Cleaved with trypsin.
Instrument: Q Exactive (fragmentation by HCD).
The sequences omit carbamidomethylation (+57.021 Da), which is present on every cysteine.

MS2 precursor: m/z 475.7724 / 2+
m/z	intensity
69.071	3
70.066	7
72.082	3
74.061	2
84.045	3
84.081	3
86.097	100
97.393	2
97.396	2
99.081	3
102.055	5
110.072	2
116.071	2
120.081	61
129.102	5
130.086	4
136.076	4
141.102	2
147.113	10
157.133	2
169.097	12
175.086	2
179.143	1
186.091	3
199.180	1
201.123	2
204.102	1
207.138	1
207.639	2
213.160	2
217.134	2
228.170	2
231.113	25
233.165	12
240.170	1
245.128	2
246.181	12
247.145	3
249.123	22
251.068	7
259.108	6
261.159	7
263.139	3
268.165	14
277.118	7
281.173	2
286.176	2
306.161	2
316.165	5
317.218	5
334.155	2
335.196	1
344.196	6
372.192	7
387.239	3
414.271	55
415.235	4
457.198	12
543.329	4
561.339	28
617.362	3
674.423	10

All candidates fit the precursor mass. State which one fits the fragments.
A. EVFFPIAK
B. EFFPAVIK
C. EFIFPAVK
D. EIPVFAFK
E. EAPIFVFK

Candidate C.

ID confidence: 0.99
Annotation:
70.066  immonium P
72.082  immonium V
84.045  immonium E-H2O
84.081  immonium K-NH3
86.097  immonium L/I
102.055  a1
120.081  immonium F
129.102  y1-H2O
130.086  y1-NH3
141.102  int. PA-CO
147.113  y1
169.097  int. PA
207.639  y4++
217.134  int. FP-CO
228.170  y2-H2O
233.165  int. FI-CO
245.128  int. FP
246.181  y2
249.123  a2
259.108  b2-H2O
261.159  int. FI
268.165  int. PAV
277.118  b2
281.173  y5++
316.165  int. FPA
317.218  y3
372.192  b3-H2O
414.271  y4
415.235  int. FPAV
561.339  y5
674.423  y6